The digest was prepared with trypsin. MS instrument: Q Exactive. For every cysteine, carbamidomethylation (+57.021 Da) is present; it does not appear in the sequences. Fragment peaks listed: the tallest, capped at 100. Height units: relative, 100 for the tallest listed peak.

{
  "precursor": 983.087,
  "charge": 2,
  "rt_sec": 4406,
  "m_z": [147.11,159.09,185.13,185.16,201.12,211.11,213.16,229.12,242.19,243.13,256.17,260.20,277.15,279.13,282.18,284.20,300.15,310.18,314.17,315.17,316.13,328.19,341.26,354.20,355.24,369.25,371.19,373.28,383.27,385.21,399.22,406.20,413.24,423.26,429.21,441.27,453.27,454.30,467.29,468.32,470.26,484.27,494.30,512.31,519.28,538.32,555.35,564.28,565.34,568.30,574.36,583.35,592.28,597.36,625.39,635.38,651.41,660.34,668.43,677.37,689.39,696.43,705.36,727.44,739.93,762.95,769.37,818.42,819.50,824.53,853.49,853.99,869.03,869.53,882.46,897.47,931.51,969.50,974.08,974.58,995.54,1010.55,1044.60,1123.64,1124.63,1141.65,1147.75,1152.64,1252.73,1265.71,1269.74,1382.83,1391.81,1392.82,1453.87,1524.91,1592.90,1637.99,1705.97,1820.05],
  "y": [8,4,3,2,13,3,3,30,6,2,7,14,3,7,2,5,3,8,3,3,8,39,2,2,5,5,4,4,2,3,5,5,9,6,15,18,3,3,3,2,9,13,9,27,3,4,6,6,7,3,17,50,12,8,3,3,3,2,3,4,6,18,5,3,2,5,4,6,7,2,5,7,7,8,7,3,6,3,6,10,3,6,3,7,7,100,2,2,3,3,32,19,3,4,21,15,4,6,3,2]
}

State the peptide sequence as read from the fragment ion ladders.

Precursor: m/z 983.087; charge: 2+; neutral mass: 1964.159 Da.

y-ion series, C-terminus onward, starting at 19.018 (water plus a proton):
y1 147.11: +128.09 = K
y2 260.20: +113.09 = L/I
y3 373.28: +113.08 = L/I
y5 574.36: +201.08 = possibly N + S (order not shown)
y6 689.39: +115.03 = D
y7 818.42: +129.03 = E
y8 931.51: +113.09 = L/I
y9 1044.60: +113.09 = L/I
y10 1141.65: +97.05 = P
y11 1269.74: +128.09 = K
y12 1382.83: +113.09 = L/I
y13 1453.87: +71.04 = A
y14 1524.91: +71.04 = A
y15 1637.99: +113.08 = L/I
Remaining mass between the last y ion and MH+: 327.18 = a gap (residues unknown)

b series read N-terminus first; origin at a proton (1.007):
b2 229.12: +228.11 = possibly D + L/I, or E + V, or M + P (order not shown)
b3 328.19: +99.07 = V
b4 441.27: +113.08 = L/I
b5 512.31: +71.04 = A
b6 583.35: +71.04 = A
b7 696.43: +113.08 = L/I
b8 824.53: +128.10 = K
b? 1147.75: +323.22 = a gap (residues unknown)
b? 1391.81: +244.06 = possibly D + E (order not shown)
b? 1592.90: +201.09 = possibly N + S (order not shown)
b? 1705.97: +113.07 = L/I
End of the b ladder to MH+ - H2O: 241.19 = possibly K + L/I (order not shown)

The steps fix [gap 228.11]VLAALKPLLED[gap 201.09]LLK, where a mass stands for residues that they leave open. Read L as L or I.

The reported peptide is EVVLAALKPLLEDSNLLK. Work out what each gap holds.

Gap 228.11 -> EV (228.111)
Gap 201.09 -> SN (201.075)
Its calculated mass is 1964.156 Da, and the precursor gives 1964.159.

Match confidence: very strong, 99%
Fragment assignments: 147.11 y1, 260.20 y2, 373.28 y3, 574.36 y5, 689.39 y6, 818.42 y7, 931.51 y8, 1044.60 y9, 1141.65 y10, 1269.74 y11, 635.38 y11²⁺, 1382.83 y12, 1453.87 y13, 727.44 y13²⁺, 1524.91 y14, 762.95 y14²⁺, 1637.99 y15, 819.50 y15²⁺, 869.03 y16²⁺, 229.12 b2, 328.19 b3, 441.27 b4, 512.31 b5, 583.35 b6, 696.43 b7, 824.53 b8, 1147.75 b11, 1391.81 b13, 739.93 b14²⁺, 1592.90 b15, 1705.97 b16, 853.49 b16²⁺, 242.19 y2-H2O, 1123.64 y10-H2O, 1124.63 y10-NH3, 1252.73 y11-NH3, 211.11 b2-H2O, 310.18 b3-H2O, 423.26 b4-H2O, 494.30 b5-H2O, 565.34 b6-H2O, 201.12 a2, 555.35 a6, 668.43 a7, 974.08 precursor-H2O²⁺, 185.13 int(LA), 185.16 int(VL-CO), 213.16 int(VL), 243.13 int(LE), 256.17 int(LAA), 284.20 int(VLA), 315.17 int(SNL), 355.24 int(VLAA), 369.25 int(LAAL), 383.27 int(VVLA), 453.27 int(PLLE), 568.30 int(PLLED), 853.99 b16²⁺ M+1, 869.53 y16²⁺ M+1, 974.58 precursor-H2O²⁺ M+1, 1392.82 b13 M+1